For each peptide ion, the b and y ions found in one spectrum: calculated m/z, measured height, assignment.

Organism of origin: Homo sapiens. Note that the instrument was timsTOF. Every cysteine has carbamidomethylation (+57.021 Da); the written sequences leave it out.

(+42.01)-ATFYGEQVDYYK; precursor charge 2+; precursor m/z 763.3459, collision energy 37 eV
215.103 979 b2
310.176 639 y2
362.171 510 b3
473.239 829 y3
525.234 238 b4
582.256 578 b5
588.266 380 y4
687.335 707 y5
815.393 999 y6
839.357 449 b7
938.425 299 b8
944.436 367 y7
1001.457 306 y8
1164.521 258 y9
1311.589 285 y10
1412.637 211 y11

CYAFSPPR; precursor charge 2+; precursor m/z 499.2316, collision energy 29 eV
324.101 597 b2
369.224 442 y3
395.138 838 b3
456.257 784 y4
603.325 999 y5
629.239 235 b5
674.362 644 y6
837.425 650 y7

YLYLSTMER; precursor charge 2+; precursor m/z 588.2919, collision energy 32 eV
277.155 502 b2
435.202 425 y3
440.218 215 b3
536.250 481 y4
623.282 999 y5
736.366 533 y6
899.429 815 y7
1012.513 369 y8

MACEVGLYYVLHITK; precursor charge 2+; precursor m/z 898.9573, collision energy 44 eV
361.245 421 y3
363.116 315 b3
492.158 999 b4
498.303 990 y4
591.227 552 b5
611.388 955 y5
648.248 683 b6
710.456 657 y6
761.332 868 b7
873.519 368 y7
924.395 561 b8
1036.583 990 y8
1149.667 394 y9
1206.688 324 y10
1305.757 605 y11
1434.799 289 y12
1594.830 535 y13

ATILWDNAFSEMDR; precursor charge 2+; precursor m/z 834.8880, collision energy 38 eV
286.176 264 b3
290.146 356 y2
399.260 999 b4
421.186 258 y3
550.229 526 y4
585.340 215 b5
637.261 806 y5
700.366 202 b6
784.329 643 y6
814.409 369 b7
855.367 307 y7
885.446 229 b8
969.409 431 y8
1032.515 238 b9
1084.436 806 y9
1119.547 170 b10
1248.589 294 b11
1270.516 526 y10
1383.600 176 y11
1496.684 157 y12

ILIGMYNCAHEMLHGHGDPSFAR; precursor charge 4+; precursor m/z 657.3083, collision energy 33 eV
227.175 563 b2
340.259 138 b3
375.182 135 y7^2
397.281 276 b4
443.712 393 y8^2
472.223 287 y9^2
540.752 705 y10^2
577.309 999 y5
597.294 96 y11^2
662.814 443 y12^2
691.385 308 b6
692.336 205 y6
717.322 220 b12^2
727.336 287 y13^2
749.358 234 y7
795.865 698 y14^2
831.384 322 y15^2
842.394 170 b14^2
886.417 120 y8
911.399 330 y16^2
939.434 177 b16^2
943.438 482 y9
968.420 220 y17^2
1049.952 290 y18^2
1080.497 149 y10
1115.472 290 y19^2
1143.983 223 y20^2
1193.581 244 y11
1324.621 156 y12
1453.664 166 y13

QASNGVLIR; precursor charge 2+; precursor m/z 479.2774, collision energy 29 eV
287.135 326 b3
288.203 392 y2
401.287 223 y3
500.355 834 y4
557.268 196 b6
557.377 999 y5
670.352 321 b7
671.420 321 y6
758.452 905 y7
783.436 299 b8
829.489 259 y8

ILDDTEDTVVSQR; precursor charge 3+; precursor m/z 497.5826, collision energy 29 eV
342.202 344 b3
390.210 433 y3
489.278 662 y4
558.277 573 b5
632.786 802 y11^2
687.320 675 b6
689.328 999 y12^2
689.394 223 y6
903.394 395 b8
1101.531 426 b10

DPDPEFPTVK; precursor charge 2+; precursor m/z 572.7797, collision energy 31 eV
213.087 253 b2
328.114 301 b3
444.282 785 y4
554.209 436 b5
591.350 619 y5
701.278 166 b6
720.393 314 y6
798.330 175 b7
817.445 999 y7
932.472 218 y8

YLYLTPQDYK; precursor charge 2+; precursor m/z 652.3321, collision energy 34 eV
277.155 387 b2
310.176 138 y2
425.203 354 y3
440.218 227 b3
553.302 318 b4
650.314 999 y5
654.350 160 b5
751.362 758 y6
864.446 80 y7
1027.510 335 y8
1140.594 185 y9

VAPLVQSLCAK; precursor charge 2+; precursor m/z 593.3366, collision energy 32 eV
378.181 168 y3
381.250 112 b4
480.318 220 b5
491.265 184 y4
578.297 767 y5
706.355 483 y6
805.424 999 y7
808.493 172 b8
918.508 404 y8
1015.560 831 y9
1086.598 276 y10